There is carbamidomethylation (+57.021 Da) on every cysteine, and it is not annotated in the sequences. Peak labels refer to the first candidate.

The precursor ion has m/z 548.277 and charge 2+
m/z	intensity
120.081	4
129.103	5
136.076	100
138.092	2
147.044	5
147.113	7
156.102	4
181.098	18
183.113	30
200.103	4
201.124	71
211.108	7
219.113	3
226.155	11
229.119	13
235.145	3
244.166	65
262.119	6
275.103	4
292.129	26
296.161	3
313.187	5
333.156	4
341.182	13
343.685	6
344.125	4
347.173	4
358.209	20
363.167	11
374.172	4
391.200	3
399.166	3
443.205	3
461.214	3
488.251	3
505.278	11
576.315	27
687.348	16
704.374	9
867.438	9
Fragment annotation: Imm-F 120.081; y1-H2O 129.103; Imm-Y 136.076; y1 147.113; QA internal 200.103; a2 201.124; b2-H2O 211.108; AF internal 219.113; y2-H2O 226.155; b2 229.119; y2 244.166; FN internal 262.119; YQ internal 292.129; AFN internal 333.156; y3-NH3 341.182; QAF internal 347.173; y3 358.209; YQA internal 363.167; b3-H2O 374.172; VYQ internal 391.200; QAFN internal 461.214; y4-NH3 488.251; y4 505.278; y5 576.315; y6-NH3 687.348; y6 704.374; y7 867.438
Ranking:
* EVYQAFNPK: near certain, 99%
Elemental formula: C51H74N12O15 | Calculated monoisotopic mass: 1094.5397 Da | Matched intensity: 83% | Bond coverage: 7 of 8

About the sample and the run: Experimental condition: run type: standard. Fragmented using HCD. Origin: chemical peptide synthesis.